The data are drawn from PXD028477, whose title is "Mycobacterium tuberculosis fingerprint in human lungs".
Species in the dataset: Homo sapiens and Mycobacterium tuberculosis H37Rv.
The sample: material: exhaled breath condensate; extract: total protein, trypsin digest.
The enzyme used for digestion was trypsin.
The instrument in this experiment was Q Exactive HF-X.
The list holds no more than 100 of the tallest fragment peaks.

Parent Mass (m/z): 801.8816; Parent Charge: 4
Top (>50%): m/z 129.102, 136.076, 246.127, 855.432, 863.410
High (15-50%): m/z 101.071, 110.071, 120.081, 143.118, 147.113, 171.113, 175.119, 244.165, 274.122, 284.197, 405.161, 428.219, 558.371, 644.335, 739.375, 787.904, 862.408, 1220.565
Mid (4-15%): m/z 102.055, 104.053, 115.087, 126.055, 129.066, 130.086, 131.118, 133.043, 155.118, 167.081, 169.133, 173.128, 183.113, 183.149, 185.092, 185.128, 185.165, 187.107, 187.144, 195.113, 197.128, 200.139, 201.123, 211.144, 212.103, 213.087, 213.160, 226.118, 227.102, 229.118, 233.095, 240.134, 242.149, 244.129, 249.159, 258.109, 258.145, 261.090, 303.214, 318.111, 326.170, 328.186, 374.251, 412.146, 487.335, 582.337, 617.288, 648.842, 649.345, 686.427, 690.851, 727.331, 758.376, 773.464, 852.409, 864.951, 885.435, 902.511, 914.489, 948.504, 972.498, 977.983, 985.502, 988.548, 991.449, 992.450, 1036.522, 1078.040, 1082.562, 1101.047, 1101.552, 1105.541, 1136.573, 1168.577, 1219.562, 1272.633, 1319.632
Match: C[Carbamidomethyl]LMEGAGDVAFVK[Carboxymethyl]HSTVFDNLPNPEDRK
Match confidence: 30%
Precursor neutral mass: 3203.497 Da
Annotated peaks: 102.055 imm(E) | 104.053 imm(M) | 110.071 imm(H) | 120.081 imm(F) | 129.102 y_1-H2O | 130.086 y_1-NH3 | 133.043 a_1 | 147.113 y_1 | 246.127 a_2 | 258.109 int EGA | 274.122 b_2 | 303.214 y_2 | 318.111 int MEG | 405.161 b_3 | 428.219 y_7^2 | 644.335 y_5 | 758.376 y_6 | 855.432 y_7 | 977.983 y_16^2 | 1082.562 y_9 | 1101.047 y_18^2 | 1101.552 y_18^2 M+1 | 1136.573 y_19^2